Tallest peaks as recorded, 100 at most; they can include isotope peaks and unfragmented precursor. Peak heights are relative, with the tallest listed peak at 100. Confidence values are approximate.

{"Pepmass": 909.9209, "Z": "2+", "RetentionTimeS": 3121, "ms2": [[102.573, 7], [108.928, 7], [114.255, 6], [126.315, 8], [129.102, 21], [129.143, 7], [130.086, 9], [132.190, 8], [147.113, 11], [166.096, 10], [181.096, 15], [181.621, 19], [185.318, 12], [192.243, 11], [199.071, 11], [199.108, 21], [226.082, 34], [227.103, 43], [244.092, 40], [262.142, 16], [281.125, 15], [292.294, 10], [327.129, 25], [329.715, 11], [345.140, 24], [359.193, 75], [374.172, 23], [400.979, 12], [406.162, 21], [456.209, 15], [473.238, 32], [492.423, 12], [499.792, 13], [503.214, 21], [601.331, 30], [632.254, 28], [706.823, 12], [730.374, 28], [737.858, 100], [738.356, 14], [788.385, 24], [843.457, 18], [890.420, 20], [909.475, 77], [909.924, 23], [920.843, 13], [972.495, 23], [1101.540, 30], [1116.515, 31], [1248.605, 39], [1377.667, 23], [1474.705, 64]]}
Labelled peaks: y(1) at 147.113, y(2) at 262.142, y(3) at 359.193, y(4) at 473.238, y(5) at 601.331, y(6) at 730.374, y(7) at 843.457, y(8) at 972.495, y(9) at 1101.540, y(10) at 1248.605, y(11) at 1377.667, y(12) at 1474.705, y(12) 2+ at 737.858, y(13) 2+ at 788.385, b(2) at 244.092, b(3) at 345.140, y(1)-H2O at 129.102, y(1)-NH3 at 130.086, y(4)-NH3 at 456.209, b(2)-H2O at 226.082, b(3)-H2O at 327.129, precursor 2+ at 909.924, int(TP-H2O) at 181.096, int(TP) at 199.108, int(PE) at 227.103, int(PEF) at 374.172, int(EFE) at 406.162, int(PEFE) at 503.214, int(PEFEE) at 632.254, y(12) 2+ isotope at 738.356
Interpretation: ENTPEFEELEKNPDK (99%)
Modifications: none | Precursor error: -2.6 ppm | Explained intensity: 73% | Bonds covered: 13 of 14 | Observed mass: 1817.827 Da

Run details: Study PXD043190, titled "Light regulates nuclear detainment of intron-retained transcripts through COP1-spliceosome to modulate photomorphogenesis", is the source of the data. The sample was sourced from Arabidopsis thaliana. Sample conditions: genotype: DCS2 overexpression (YFP tag); treatment: immunoprecipitation bait DCS2 (YFP tag). The proteins underwent trypsin digestion. Fragment spectra were generated by HCD and measured on Orbitrap Fusion.